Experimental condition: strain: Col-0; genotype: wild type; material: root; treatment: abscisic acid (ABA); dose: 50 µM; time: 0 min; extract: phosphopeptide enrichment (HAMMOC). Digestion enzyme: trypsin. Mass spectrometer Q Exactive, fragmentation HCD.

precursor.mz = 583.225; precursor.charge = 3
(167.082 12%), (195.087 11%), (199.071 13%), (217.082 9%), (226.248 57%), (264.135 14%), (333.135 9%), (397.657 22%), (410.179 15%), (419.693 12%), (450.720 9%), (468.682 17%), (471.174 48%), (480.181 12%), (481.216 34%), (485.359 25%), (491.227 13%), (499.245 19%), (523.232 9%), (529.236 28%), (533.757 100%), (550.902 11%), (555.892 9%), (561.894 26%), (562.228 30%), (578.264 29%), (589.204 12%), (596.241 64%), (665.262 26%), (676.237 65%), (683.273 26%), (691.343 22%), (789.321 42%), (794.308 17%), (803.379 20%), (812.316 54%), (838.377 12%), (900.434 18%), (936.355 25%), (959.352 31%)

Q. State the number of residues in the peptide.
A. Its length is 16 residues.

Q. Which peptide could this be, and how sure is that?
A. HGSAGADSEM(ox)LSM(ox)S(ph)QK - confident, 99%

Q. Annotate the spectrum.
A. 195.087 -> b2, 199.071 -> int SE-18, 217.082 -> int SE, 333.135 -> b8-18(2+), 397.657 -> b9-18(2+), 410.179 -> b5, 419.693 -> y7-98(2+), 468.682 -> y7(2+), 471.174 -> b10-18(2+), 480.181 -> b10(2+), 481.216 -> b6, 491.227 -> y4-98, 561.894 -> precursor-64(3+), 562.228 -> precursor-64(3+) iso1, 578.264 -> y5-98, 589.204 -> y4, 596.241 -> b7, 665.262 -> b8-18, 676.237 -> y5, 683.273 -> b8, 691.343 -> y6-98, 789.321 -> y6, 794.308 -> b9-18, 812.316 -> b9, 838.377 -> y7-98, 936.355 -> y7, 959.352 -> b10